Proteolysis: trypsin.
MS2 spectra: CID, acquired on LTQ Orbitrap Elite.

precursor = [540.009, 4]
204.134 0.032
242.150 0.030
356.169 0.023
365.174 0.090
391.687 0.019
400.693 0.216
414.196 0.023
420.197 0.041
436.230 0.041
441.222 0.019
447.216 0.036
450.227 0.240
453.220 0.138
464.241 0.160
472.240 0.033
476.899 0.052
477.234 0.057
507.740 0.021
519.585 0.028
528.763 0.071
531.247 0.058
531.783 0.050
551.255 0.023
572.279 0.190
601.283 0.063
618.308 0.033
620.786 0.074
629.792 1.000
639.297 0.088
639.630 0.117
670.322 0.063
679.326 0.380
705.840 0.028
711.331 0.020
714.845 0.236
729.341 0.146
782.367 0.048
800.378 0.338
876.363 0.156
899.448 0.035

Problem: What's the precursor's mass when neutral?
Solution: 2156.007 Da, the result of (m/z minus 1.00728) times 4.

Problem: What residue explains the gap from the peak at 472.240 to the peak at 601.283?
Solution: The difference is 129.043, which corresponds to glutamate (E), residue mass 129.043.

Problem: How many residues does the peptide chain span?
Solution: It has 19 residues.

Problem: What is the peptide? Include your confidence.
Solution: {"LQTEEQAVDSEGDSSLHRR": 0.99}

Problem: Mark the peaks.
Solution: 629.792 y11^2 | 679.326 y12^2 | 800.378 b7 | 714.845 y13^2 | 572.279 y10^2 | 464.241 y8^2 | 729.341 b6 | 453.220 y12^3 | 639.630 y17^3 iso1 | 639.297 y17^3 | 620.786 y11-18^2 | 528.763 y9^2 | 670.322 y12-18^2 | 601.283 b5 | 477.234 y13^3 iso1 | 476.899 y13^3 | 782.367 b7-18 | 420.197 y11^3 | 899.448 b8 | 472.240 b4 | 242.150 b2 | 519.585 y14^3 | 705.840 y13-18^2 | 414.196 internal-QAVD | 711.331 b6-18

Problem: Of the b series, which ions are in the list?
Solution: b2, b4, b5, b6, b7 and b8.

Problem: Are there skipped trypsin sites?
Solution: Cleavage did not occur after R18; the total is 1.

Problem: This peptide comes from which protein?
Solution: Endosomal/lysosomal proton channel TMEM175 (Tmem175, Q9CXY1), residues 4 to 22.